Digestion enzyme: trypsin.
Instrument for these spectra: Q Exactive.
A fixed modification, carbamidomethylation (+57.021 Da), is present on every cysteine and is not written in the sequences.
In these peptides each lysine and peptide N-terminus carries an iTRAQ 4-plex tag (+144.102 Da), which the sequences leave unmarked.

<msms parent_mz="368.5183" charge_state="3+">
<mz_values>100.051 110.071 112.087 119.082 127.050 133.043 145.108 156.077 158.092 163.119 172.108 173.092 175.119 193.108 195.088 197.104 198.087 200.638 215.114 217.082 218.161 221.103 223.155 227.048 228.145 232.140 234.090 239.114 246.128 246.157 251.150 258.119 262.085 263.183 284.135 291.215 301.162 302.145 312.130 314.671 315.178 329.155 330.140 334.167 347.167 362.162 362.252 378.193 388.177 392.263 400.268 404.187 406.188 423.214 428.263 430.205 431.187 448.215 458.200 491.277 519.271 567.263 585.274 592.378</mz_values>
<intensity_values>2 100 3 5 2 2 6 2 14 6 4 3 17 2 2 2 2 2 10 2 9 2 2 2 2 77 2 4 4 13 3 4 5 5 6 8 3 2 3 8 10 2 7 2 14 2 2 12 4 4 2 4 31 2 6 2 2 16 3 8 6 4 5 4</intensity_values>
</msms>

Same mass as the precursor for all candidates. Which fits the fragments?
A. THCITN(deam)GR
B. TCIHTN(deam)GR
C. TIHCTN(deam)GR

Best fit: B
How many b and y ions does each candidate match? 5 for A, 8 for B and 5 for C.

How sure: 0.99
Assignments: immonium H (110.071); immonium R-NH3 (112.087); immonium C(cam) (133.043); tag ion (145.108); y1-NH3 (158.092); y1 (175.119); y2-NH3 (215.114); int(TN(deam)) (217.082); a1 (218.161); int(HT-H2O) (221.103); int(IH-CO) (223.155); y2 (232.140); int(HT) (239.114); b1 (246.157); int(IH) (251.150); y5-H2O++ (284.135); y3-H2O (329.155); y3-NH3 (330.140); y3 (347.167); a2 (378.193); b2-H2O (388.177); b2 (406.188); y4-H2O (430.205); y4-NH3 (431.187); y4 (448.215); a3 (491.277); b3 (519.271); y5-H2O (567.263); y5 (585.274)